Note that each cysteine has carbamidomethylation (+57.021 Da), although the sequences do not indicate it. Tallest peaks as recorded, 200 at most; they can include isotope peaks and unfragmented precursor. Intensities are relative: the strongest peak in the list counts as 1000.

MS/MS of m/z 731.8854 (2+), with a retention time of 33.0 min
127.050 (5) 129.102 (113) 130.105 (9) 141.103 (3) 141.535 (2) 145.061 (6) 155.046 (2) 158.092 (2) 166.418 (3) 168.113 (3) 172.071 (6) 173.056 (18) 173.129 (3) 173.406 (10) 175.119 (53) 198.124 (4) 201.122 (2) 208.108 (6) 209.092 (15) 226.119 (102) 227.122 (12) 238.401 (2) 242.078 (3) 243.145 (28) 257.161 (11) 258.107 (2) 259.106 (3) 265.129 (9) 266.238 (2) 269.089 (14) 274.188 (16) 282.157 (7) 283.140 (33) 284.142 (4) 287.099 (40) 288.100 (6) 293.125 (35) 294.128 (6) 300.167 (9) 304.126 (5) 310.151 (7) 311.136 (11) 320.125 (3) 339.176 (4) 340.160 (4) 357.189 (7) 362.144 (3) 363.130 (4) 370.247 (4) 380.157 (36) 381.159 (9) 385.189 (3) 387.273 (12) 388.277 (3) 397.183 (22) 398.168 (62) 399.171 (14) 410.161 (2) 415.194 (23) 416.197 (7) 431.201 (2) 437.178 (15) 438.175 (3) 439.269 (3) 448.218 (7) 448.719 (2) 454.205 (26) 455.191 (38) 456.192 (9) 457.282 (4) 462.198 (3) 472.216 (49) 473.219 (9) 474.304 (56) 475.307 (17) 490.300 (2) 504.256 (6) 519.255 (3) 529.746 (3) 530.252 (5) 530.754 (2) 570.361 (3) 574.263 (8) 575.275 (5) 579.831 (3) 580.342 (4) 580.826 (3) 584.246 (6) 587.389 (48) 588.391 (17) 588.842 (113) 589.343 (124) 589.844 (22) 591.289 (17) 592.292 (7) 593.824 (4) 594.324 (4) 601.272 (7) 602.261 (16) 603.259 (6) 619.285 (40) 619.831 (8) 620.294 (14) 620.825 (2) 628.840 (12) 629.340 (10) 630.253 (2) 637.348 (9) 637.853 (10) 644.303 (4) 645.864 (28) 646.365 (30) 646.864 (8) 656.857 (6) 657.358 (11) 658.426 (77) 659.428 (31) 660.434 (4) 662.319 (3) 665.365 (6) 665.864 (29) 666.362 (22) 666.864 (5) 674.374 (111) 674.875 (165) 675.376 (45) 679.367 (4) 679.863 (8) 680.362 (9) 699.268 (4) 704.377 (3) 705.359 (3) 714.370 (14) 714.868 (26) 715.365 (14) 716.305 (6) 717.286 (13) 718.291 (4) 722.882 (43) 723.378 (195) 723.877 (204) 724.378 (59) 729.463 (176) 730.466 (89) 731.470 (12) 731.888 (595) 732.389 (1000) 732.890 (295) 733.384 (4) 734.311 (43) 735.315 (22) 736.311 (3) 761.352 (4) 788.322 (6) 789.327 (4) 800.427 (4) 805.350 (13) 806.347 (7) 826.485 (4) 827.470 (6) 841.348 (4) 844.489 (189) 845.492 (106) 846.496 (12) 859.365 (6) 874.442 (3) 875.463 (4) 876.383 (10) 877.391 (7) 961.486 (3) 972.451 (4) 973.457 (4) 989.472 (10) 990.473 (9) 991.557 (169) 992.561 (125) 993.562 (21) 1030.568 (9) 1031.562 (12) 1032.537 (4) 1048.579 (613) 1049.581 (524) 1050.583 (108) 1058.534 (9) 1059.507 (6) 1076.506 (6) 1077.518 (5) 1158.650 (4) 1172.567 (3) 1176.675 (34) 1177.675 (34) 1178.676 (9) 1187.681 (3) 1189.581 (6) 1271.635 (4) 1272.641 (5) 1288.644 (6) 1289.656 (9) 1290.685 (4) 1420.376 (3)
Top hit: DGNKGFDAALSLVR, 99%
Modified residues: none; Molecular formula: C63H103N19O21; Calculated monoisotopic mass: 1461.7576 Da; Mass error: -0.9 ppm; Backbone bonds with an ion: 13 of 13; Protein's organism: Ferrimicrobium acidiphilum; Measured neutral mass: 1461.756 Da; Residues whose order the peaks leave open: none
What each peak is:
145.061 a2
155.046 b2-H2O
158.092 y1-NH3
172.071 internal-GN
173.056 b2
173.129 internal-LS-CO
175.119 y1
201.122 internal-LS
243.145 internal-NK
257.161 y2-NH3
258.107 internal-DAA
259.106 a3
269.089 b3-H2O
274.188 y2
287.099 b3
288.100 b3 13C
300.167 internal-GNK
320.125 internal-GFD
357.189 internal-GNKG
370.247 y3-NH3
387.273 y3
388.277 y3 13C
397.183 b4-H2O
398.168 b4-NH3
399.171 b4-NH3 13C
415.194 b4
416.197 b4 13C
448.218 internal-KGFD
454.205 b5-H2O
455.191 b5-NH3
456.192 b5-NH3 13C
457.282 y4-NH3
472.216 b5
473.219 b5 13C
474.304 y4
475.307 y4 13C
529.746 b11-H2O++
570.361 y5-NH3
579.831 y11-H2O++
587.389 y5
588.391 y5 13C
588.842 y11++
589.343 y11++ 13C
589.844 y11++ 13C2
591.289 a6
592.292 a6 13C
601.272 b6-H2O
602.261 b6-NH3
603.259 b6-NH3 13C
619.285 b6
620.294 b6 13C
637.348 y12-NH3++
637.853 y12-NH3++ 13C
645.864 y12++
646.365 y12++ 13C
646.864 y12++ 13C2
658.426 y6
659.428 y6 13C
660.434 y6 13C2
665.365 y13-H2O++
665.864 y13-NH3++
666.362 y13-NH3++ 13C
666.864 y13-NH3++ 13C2
674.374 y13++
674.875 y13++ 13C
675.376 y13++ 13C2
716.305 b7-H2O
717.286 b7-NH3
718.291 b7-NH3 13C
722.882 precursor-H2O++
723.378 precursor-NH3++
723.877 precursor-NH3++ 13C
724.378 precursor-NH3++ 13C2
729.463 y7
730.466 y7 13C
731.470 y7 13C2
731.888 precursor++
732.389 precursor++ 13C
732.890 precursor++ 13C2
734.311 b7
735.315 b7 13C
788.322 b8-NH3
789.327 b8-NH3 13C
805.350 b8
806.347 b8 13C
826.485 y8-H2O
827.470 y8-NH3
844.489 y8
845.492 y8 13C
846.496 y8 13C2
859.365 b9-NH3
876.383 b9
877.391 b9 13C
972.451 b10-NH3
973.457 b10-NH3 13C
989.472 b10
990.473 b10 13C
991.557 y9
992.561 y9 13C
993.562 y9 13C2
1030.568 y10-H2O
1031.562 y10-NH3
1048.579 y10
1049.581 y10 13C
1050.583 y10 13C2
1076.506 b11
1077.518 b11 13C
1172.567 b12-NH3
1176.675 y11
1177.675 y11 13C
1178.676 y11 13C2
1189.581 b12
1271.635 b13-NH3
1272.641 b13-NH3 13C
1288.644 b13
1289.656 b13 13C

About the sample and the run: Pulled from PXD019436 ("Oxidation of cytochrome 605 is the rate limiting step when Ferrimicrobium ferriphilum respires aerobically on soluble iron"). The sample is from Ferrimicrobium acidiphilum DSM 19497. Sample conditions: strain: DSM 19497; material: cells. Protease for the digest: trypsin. The spectra come from Orbitrap Fusion, and fragmentation was by HCD.